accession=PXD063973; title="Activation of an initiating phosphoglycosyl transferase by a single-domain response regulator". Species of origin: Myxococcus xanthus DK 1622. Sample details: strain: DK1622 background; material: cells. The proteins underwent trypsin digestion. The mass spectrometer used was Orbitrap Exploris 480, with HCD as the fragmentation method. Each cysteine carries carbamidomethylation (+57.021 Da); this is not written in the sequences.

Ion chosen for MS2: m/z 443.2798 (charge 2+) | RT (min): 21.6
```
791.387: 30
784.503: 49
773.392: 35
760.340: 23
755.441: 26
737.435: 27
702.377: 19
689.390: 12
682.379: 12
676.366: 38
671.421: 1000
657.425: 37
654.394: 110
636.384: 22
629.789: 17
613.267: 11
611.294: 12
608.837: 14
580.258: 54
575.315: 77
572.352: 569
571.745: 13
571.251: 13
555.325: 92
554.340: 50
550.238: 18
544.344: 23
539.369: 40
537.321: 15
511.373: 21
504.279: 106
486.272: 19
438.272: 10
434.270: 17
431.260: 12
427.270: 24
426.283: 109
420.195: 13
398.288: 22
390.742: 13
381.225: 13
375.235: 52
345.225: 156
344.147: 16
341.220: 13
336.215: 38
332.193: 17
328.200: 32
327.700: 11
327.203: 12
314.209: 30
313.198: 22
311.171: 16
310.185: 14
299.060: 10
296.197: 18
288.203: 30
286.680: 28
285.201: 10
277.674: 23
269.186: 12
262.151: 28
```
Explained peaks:
ion	m/z
y5++	286.680
y2	288.203
b3-H2O	296.197
b3	314.209
int. VQV	327.203
y6-NH3++	327.700
y3-NH3	328.200
y6++	336.215
int. LVQ	341.220
y3	345.225
y4-NH3	427.270
precursor-H2O++	434.270
y5-NH3	555.325
y5	572.352
y6-NH3	654.394
y6	671.421
y7	784.503
Match: TLVQVGLR
Confidence: 99%
Modified residues: none
Elemental formula: C39H72N12O11
Monoisotopic mass: 884.5444 Da
Organism: Myxococcus xanthus
Apparently also in the isolation window: RGVLLDTAELSR, 3+, precursor 443.92. Ions: y2 262.151, b3 313.198, y3 375.235, b4 426.283, y4 504.279, b5 539.369, y5 575.315, y6 676.366, b7 755.441, y7 791.387